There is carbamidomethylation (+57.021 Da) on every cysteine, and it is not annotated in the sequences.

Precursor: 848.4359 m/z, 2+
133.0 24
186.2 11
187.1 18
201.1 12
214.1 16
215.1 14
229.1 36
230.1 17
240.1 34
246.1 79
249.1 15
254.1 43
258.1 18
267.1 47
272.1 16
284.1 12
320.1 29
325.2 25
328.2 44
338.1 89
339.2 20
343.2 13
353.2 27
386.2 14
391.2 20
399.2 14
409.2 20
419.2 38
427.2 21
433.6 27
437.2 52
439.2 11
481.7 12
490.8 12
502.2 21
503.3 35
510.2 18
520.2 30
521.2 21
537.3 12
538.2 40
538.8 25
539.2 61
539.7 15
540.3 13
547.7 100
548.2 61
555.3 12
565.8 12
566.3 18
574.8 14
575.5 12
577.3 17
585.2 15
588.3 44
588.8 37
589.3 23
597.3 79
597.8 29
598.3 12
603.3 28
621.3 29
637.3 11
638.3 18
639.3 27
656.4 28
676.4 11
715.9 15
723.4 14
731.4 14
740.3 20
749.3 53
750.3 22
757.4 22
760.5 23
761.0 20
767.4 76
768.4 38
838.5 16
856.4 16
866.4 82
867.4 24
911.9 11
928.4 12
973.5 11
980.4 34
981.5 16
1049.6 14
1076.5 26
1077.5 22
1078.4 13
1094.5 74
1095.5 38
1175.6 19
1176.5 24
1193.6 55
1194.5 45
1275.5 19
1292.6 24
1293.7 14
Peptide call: EHAVTTQVNNVVGTLN (confidence 0.99)
Modified residues: none
Formula: C71H118N22O26
Explained intensity: 52%
Protein match: UDP-sulfoquinovose synthase (Tery_0398, Q119G0)
Position in protein: 110-125
Specificity: one end was not made by the enzyme
Residues the ladder does not order: E1-H2, G13-T14
Peak assignments: 133.0 -> y1, 246.1 -> y2, 503.3 -> y5, 267.1 -> b2, 338.1 -> b3, 437.2 -> b4, 538.2 -> b5, 639.3 -> b6, 767.4 -> b7, 866.4 -> b8, 980.4 -> b9, 1094.5 -> b10, 547.7 -> b10²⁺, 1193.6 -> b11, 597.3 -> b11²⁺, 1292.6 -> b12, 386.2 -> y4-H2O, 249.1 -> b2-H2O, 320.1 -> b3-H2O, 419.2 -> b4-H2O, 520.2 -> b5-H2O, 621.3 -> b6-H2O, 749.3 -> b7-H2O, 1076.5 -> b10-H2O, 1175.6 -> b11-H2O, 1176.5 -> b11-NH3, 409.2 -> a4, 510.2 -> a5, 838.5 -> a8, 768.4 -> b7 isotope, 867.4 -> b8 isotope, 981.5 -> b9 isotope, 1095.5 -> b10 isotope, 1194.5 -> b11 isotope, 1293.7 -> b12 isotope

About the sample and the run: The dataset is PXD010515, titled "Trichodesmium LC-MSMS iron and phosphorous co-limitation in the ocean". Derived from Trichodesmium erythraeum IMS101. Conditions of this sample: strain: IMS101. Protease: trypsin. Run on Orbitrap Fusion. The fragment scans are low resolution (about ±0.5 m/z).